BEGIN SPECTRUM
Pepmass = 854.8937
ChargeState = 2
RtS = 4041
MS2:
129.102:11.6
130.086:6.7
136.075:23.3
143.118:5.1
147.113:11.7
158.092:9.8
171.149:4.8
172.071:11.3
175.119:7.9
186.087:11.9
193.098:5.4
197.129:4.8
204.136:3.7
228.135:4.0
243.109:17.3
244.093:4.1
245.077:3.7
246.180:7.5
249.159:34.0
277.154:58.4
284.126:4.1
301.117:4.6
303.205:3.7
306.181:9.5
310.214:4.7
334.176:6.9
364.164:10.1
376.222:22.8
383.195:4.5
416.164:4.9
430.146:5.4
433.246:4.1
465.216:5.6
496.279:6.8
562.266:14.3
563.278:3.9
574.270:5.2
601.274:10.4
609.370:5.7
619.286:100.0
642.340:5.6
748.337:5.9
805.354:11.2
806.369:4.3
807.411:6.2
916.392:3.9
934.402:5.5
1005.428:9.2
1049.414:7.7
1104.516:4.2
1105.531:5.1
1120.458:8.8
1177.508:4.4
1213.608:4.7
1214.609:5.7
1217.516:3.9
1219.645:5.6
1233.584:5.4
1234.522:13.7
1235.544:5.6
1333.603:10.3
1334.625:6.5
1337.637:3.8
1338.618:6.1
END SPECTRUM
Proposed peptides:
1. YLVVNADEGE(+57.02)PGTC(+57.02)K [0.30]
2. YLVVNADEGEPGTC(+57.02)K(+57.02) [0.30]
The fragments leave the site open.
Fragment annotation, taking the likeliest candidate:
  277.15 b2
  249.16 a2
  136.08 immonium Y
  376.22 b3
  562.27 y5
  1234.52 y11
  147.11 y1
  129.10 y1-H2O
  805.35 y7
  1120.46 y10
  1049.41 y9
  130.09 y1-NH3
  748.34 y6
  465.22 y4
  934.40 y8
  301.12 int NAD
  916.39 y8-H2O

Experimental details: The sample derives from Mus musculus. Conditions of this sample: genotype: wild type. The protein sample was treated with trypsin for digestion. Spectra from Q Exactive Plus, fragmentation method HCD.